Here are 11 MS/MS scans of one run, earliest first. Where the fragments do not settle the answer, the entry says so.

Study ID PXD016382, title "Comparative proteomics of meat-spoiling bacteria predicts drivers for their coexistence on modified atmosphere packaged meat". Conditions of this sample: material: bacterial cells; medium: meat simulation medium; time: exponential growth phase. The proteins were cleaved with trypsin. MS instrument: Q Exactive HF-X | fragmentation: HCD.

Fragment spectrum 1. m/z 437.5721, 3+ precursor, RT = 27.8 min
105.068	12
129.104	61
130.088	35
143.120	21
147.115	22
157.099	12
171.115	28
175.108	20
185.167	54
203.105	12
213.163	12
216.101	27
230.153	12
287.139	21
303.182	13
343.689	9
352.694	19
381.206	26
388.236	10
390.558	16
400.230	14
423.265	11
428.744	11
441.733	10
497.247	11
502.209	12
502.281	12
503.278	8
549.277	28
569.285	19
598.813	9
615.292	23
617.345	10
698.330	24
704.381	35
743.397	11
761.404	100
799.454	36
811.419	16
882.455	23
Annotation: 185.167 is a2 | 213.163 is b2 | 287.139 is int. SQA | 303.182 is y2 | 441.733 is y7 2+ | 497.247 is y8-NH3 2+ | 549.277 is y9 2+ | 569.285 is y4 | 598.813 is y10 2+ | 698.330 is y5 | 811.419 is y6 | 882.455 is y7
Candidate sequences:
1. IVSQAIEHEQR isolated at M+1: 0.99
Precursor neutral mass: 1309.694 Da (M+1 peak)

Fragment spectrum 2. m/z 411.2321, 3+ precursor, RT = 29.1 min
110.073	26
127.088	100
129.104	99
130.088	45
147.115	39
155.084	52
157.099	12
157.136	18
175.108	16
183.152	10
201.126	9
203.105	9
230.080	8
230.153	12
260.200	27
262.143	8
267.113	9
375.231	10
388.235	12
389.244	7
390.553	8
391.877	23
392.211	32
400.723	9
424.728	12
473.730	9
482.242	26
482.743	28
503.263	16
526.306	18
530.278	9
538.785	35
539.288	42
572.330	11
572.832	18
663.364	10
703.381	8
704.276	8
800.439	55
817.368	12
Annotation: 175.108 is a2 | 203.105 is b2 | 388.235 is y3 | 392.211 is y7-NH3 2+ | 400.723 is y7 2+ | 503.263 is y4 | 703.381 is y6 | 800.439 is y7
Candidate sequences:
1. TTTKPSLN[+0.9840]NVR: 0.80
Precursor neutral mass: 1230.674 Da

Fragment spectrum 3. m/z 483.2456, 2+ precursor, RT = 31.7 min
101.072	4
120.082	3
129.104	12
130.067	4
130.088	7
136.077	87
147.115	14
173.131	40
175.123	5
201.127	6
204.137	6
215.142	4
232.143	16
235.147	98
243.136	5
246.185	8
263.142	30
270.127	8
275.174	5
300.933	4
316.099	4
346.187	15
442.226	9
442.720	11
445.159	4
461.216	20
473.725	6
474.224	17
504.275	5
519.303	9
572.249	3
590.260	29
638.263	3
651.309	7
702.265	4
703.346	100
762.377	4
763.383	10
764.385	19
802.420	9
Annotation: 136.077 is immonium Y | 175.123 is y1 | 215.142 is int. LE-CO | 232.143 is y2 | 235.147 is a2 | 243.136 is int. LE | 263.142 is b2 | 346.187 is y3 | 461.216 is y4 | 572.249 is y5-H2O | 590.260 is y5 | 703.346 is y6 | 802.420 is y7
Candidate sequences:
1. YVLEN[+0.9840]NGR: 0.85
2. YVLENN[+0.9840]GR: 0.15
These differ only in where the modification sits.
Error: +15.8 ppm | Precursor neutral mass: 964.477 Da

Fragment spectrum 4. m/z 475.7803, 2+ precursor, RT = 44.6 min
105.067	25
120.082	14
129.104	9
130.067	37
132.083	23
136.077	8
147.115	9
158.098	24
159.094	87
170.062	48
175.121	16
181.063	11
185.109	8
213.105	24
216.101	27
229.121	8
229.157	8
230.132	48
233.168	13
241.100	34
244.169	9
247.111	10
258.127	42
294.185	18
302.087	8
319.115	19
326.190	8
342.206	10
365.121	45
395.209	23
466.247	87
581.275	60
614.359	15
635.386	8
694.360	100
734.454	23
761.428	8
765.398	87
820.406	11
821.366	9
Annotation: 120.082 is immonium F | 129.104 is y1-H2O | 147.115 is y1 | 216.101 is b2 | 294.185 is y2 | 635.386 is y5 | 734.454 is y6
Candidate sequences:
1. SQVEIVFK isolated at M+1: 0.65
Precursor neutral mass: 949.546 Da (M+1 peak)

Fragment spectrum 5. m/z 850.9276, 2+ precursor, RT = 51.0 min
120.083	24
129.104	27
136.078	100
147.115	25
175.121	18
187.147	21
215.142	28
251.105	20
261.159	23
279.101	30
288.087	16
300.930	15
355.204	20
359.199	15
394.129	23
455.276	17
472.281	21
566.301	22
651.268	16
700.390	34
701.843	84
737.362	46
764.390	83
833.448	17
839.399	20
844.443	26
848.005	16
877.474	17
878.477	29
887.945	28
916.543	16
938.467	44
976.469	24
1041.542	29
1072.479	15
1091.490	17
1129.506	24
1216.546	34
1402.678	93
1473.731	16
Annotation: 136.078 is immonium Y | 175.121 is y1 | 187.147 is a2 | 215.142 is b2 | 764.390 is y6 | 877.474 is y7 | 878.477 is y7 isotope
Candidate sequences:
1. LTNDSQYLPLM[+15.9949]MTR isolated at M+2: 0.25
2. LTNDSQYLPLMM[+15.9949]TR isolated at M+2: 0.25
These differ only in where the modification sits.
Precursor neutral mass: 1699.841 Da (M+2 peak)

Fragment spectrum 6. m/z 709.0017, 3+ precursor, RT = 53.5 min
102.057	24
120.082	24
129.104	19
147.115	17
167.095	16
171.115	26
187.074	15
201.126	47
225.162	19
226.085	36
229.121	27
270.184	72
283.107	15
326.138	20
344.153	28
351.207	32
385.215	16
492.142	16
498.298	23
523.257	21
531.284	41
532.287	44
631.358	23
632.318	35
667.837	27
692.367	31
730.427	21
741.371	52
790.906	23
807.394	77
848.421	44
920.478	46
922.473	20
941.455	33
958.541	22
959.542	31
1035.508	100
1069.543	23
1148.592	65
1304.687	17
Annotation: 102.057 is a1 | 120.082 is immonium F | 129.104 is y1-H2O | 147.115 is y1 | 226.085 is b2-H2O | 283.107 is b3-H2O | 351.207 is y3 | 523.257 is y5 | 632.318 is y11 2+ | 667.837 is y12 2+ | 741.371 is y13 2+ | 790.906 is y14 2+ | 848.421 is y15 2+ | 922.473 is y9 | 941.455 is y17 2+ | 1069.543 is y10
Candidate sequences:
1. ENGEDVFAH[+57.0215]FSAIQGDGFK: 0.90
Error: +13.4 ppm | Precursor neutral mass: 2123.983 Da

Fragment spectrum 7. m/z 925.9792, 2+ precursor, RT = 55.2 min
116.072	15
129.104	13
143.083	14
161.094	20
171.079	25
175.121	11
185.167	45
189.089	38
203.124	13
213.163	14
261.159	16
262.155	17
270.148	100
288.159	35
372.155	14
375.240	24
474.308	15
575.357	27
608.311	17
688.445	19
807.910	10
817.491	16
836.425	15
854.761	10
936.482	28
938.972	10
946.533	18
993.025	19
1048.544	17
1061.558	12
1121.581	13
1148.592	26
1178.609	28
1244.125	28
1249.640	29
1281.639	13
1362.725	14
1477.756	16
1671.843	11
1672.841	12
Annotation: 129.104 is y1-H2O | 608.311 is y5 | 836.425 is y7
Candidate sequences:
1. IEGGVNIQMALDPNSYK isolated at M+2: 0.60
Precursor neutral mass: 1849.944 Da (M+2 peak)

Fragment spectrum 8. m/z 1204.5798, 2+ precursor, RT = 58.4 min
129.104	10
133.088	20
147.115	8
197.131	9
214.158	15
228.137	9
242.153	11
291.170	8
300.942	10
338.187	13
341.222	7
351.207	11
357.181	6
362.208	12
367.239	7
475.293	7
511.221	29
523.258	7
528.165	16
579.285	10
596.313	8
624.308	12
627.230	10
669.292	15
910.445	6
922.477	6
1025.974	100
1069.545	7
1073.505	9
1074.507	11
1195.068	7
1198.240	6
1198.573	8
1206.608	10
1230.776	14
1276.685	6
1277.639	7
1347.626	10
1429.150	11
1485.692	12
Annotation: 214.158 is a2 | 242.153 is b2 | 338.187 is y2 | 669.292 is y5 | 910.445 is y7 | 1073.505 is y8 | 1074.507 is y8 isotope | 1195.068 is parent-NH3 2+
Candidate sequences:
1. QLGLADQYSDEIYQISEDYR isolated at M+2: 0.80
Precursor neutral mass: 2407.145 Da (M+2 peak)

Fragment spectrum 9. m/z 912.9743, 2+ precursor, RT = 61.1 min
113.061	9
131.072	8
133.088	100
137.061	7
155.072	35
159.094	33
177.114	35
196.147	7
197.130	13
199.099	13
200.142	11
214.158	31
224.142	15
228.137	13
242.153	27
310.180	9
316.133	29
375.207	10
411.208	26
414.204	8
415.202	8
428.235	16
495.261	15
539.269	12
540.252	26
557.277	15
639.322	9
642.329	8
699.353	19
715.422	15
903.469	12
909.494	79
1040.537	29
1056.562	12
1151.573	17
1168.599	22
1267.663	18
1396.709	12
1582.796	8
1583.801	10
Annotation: 159.094 is immonium W | 200.142 is int. VQ-CO | 214.158 is a2 | 224.142 is b2-H2O | 228.137 is int. VQ | 242.153 is b2 | 310.180 is y2 | 316.133 is int. WE | 375.207 is int. LGFG | 411.208 is b3-NH3 | 415.202 is int. WEV | 428.235 is b3 | 495.261 is y4 | 539.269 is b4-H2O | 540.252 is b4-NH3 | 557.277 is b4 | 639.322 is b5-NH3 | 642.329 is y5 | 699.353 is y6 | 903.469 is parent-H2O 2+ | 909.494 is y8 | 1040.537 is y9 | 1151.573 is y10-NH3 | 1168.599 is y10 | 1267.663 is y11 | 1396.709 is y12 | 1582.796 is y13 | 1583.801 is y13 isotope
Candidate sequences:
1. QLWEVQMPLGFGQYK isolated at M+1: 0.99
Precursor neutral mass: 1823.934 Da (M+1 peak)

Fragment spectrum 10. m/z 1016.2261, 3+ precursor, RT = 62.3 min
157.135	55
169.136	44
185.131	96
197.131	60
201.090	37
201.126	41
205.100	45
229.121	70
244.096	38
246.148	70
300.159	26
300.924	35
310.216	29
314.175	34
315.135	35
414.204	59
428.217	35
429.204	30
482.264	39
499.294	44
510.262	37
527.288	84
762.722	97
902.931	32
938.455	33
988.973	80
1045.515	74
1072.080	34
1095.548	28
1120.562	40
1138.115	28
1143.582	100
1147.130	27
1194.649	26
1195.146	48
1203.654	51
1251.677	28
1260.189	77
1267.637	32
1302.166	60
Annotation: 157.135 is a2 | 185.131 is b2 | 229.121 is y2-NH3 | 246.148 is y2 | 314.175 is b3 | 315.135 is int. AEN | 414.204 is int. AENV | 428.217 is b4 | 499.294 is a5 | 510.262 is b5-NH3 | 527.288 is b5 | 1138.115 is y21-NH3 2+ | 1194.649 is y22-H2O 2+ | 1195.146 is y22-NH3 2+ | 1203.654 is y22 2+ | 1251.677 is y23-NH3 2+ | 1260.189 is y23 2+
Candidate sequences:
1. IAENVLNTDVLDTGLRQDHAPISLTINL isolated at M+1: 0.60
Precursor neutral mass: 3045.656 Da (M+1 peak)

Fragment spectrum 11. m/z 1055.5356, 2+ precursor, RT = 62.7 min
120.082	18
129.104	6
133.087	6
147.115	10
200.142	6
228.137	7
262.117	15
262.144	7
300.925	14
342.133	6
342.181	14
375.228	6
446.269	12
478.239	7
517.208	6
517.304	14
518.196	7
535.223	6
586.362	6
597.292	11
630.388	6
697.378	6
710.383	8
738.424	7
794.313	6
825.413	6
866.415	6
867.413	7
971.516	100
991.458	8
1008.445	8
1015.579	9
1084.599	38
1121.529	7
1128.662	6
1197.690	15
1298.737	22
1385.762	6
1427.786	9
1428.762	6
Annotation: 120.082 is immonium F | 129.104 is y1-H2O | 147.115 is y1 | 262.117 is b2 | 262.144 is y2 | 342.133 is int. PED | 375.228 is y3 | 446.269 is y4 | 517.208 is b5-H2O | 517.304 is y5 | 518.196 is b5-NH3 | 535.223 is b5 | 597.292 is int. PEDIAA | 630.388 is y6 | 794.313 is b7-NH3 | 971.516 is y9 | 1008.445 is b9-NH3 | 1084.599 is y10 | 1121.529 is b10-NH3 | 1197.690 is y11 | 1298.737 is y12 | 1427.786 is y13
Candidate sequences:
1. FNTGDFETLLPEDIAAIDK isolated at M+1: 0.98
Precursor neutral mass: 2109.057 Da (M+1 peak)